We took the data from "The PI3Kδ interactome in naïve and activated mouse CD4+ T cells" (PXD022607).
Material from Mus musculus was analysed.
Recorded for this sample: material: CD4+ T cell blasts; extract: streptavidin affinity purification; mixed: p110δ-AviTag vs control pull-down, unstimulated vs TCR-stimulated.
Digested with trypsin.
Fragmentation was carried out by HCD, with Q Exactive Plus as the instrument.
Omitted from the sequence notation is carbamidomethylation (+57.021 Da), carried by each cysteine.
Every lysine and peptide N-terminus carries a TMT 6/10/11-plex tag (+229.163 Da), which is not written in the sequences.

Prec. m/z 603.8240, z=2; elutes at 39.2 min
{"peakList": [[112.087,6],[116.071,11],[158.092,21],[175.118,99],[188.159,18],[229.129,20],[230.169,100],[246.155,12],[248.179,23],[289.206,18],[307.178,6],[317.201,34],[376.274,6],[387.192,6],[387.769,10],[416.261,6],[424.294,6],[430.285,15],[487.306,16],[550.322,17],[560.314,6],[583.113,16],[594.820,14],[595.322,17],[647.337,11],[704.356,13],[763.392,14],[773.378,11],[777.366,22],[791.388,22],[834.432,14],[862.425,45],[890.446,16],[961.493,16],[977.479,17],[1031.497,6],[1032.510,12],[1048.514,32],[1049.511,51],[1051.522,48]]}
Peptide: SLGCGSAVAR - 99%
Precursor mass error: -4.6 ppm; Cleavages seen: 9 of 9; Protein match: T-cell differentiation antigen CD6 (Cd6, Q61003); Protein positions: 304-313; Measured neutral mass: 1205.633 Da; Residues the ladder does not order: none
Fragment ions:
112.087 → imm R-NH3
158.092 → y1-NH3
175.118 → y1
229.129 → y2-NH3
230.169 → intact tag
246.155 → y2
289.206 → a1
317.201 → b1
416.261 → y4
430.285 → b2
487.306 → b3
560.314 → y6
594.820 → precursor-H2O++
595.322 → precursor-H2O++ 13C
647.337 → b4
704.356 → b5
763.392 → a6
773.378 → b6-H2O
777.366 → y8
791.388 → b6
834.432 → a7
862.425 → b7
890.446 → y9
961.493 → b8